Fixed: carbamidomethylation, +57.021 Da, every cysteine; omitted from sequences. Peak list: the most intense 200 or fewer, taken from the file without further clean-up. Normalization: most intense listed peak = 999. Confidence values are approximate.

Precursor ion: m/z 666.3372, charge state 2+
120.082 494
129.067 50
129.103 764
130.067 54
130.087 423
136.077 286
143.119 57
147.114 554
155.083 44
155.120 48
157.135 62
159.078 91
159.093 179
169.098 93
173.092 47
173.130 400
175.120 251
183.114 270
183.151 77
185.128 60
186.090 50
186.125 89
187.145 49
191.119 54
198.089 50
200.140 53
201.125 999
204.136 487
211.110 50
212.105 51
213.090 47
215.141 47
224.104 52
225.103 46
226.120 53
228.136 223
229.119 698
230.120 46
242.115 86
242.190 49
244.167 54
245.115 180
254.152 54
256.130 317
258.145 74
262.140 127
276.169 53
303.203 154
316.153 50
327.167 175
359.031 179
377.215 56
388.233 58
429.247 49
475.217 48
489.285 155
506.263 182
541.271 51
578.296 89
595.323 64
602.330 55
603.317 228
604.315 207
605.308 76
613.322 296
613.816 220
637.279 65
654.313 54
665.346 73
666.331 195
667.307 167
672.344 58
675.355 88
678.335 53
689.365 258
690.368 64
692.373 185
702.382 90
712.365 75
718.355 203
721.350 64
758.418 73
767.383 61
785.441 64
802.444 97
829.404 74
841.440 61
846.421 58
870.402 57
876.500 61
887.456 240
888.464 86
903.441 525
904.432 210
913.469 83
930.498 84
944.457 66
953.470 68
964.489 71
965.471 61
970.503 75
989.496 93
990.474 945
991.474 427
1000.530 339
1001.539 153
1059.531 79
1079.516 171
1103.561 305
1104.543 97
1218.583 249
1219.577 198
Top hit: IDISGQNS(fo)WVGK (good)
Intensity explained: 43%
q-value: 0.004
Organism: Arabidopsis thaliana
Precursor neutral mass: 1330.660 Da
Interpreted peaks: y1-H2O = 129.103; y1-NH3 = 130.087; y1 = 147.114; W immonium = 159.093; y2-H2O = 186.125; a2 = 201.125; y2 = 204.136; b2-H2O = 211.110; b2 = 229.119; b2 13C = 230.120; ISG internal = 258.145; y3 = 303.203; DIS internal = 316.153; y4 = 489.285; y6 = 718.355; y7 = 846.421; y8 = 903.441; y9 = 990.474; y9 13C = 991.474; y10 = 1103.561; y11 = 1218.583; y11 13C = 1219.577

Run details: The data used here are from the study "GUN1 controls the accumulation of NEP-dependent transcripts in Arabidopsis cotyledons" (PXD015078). The specimen is from Arabidopsis thaliana. The peptides come from proteins digested with trypsin. The mass spectrometer was Q Exactive.